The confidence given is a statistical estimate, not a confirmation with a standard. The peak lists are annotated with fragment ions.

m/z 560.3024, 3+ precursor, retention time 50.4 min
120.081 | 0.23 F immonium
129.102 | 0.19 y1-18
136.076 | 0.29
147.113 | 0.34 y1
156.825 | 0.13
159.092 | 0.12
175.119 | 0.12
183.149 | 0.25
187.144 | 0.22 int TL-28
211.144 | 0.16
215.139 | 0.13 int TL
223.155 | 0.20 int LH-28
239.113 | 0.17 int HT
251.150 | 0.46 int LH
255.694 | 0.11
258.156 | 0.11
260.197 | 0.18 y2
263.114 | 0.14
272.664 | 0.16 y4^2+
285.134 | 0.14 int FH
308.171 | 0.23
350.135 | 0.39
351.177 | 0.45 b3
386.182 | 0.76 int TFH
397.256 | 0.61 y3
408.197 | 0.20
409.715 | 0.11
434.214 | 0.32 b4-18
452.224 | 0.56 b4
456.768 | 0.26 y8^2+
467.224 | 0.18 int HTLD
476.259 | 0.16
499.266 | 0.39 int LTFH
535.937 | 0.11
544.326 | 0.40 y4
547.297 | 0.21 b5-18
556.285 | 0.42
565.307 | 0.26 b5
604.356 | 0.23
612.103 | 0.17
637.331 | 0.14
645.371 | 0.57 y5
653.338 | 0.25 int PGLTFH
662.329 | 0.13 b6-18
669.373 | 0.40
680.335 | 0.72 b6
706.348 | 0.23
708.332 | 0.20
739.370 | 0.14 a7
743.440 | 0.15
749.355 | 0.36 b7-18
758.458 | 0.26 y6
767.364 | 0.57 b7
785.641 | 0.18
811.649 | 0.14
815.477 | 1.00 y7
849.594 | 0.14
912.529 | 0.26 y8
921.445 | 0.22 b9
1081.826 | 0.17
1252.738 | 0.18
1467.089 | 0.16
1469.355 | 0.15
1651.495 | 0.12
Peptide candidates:
1) (carb)-GLHTLDSPGLTFHIK, probability 99%
Mods: carbamylation on the N-terminus
Molecular formula: C76H119N21O22
Theoretical neutral mass: 1677.8839 Da
Error: +0.9 ppm
Bond coverage: 12 of 14
Protein match: Granzyme M (GZMM, P51124)
Protein positions: 80-94
Taxon: Homo sapiens
Order taken from the database: G1-H3

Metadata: The sample material stems from Homo sapiens. Experimental condition: clinical group: histologically normal; time: adult; material: natural killer cells; extract: basic reversed-phase peptide fractionation; method: basic reversed-phase fractionation, LTQ Orbitrap Elite; fraction: 21. For these spectra the fragmentation method was HCD.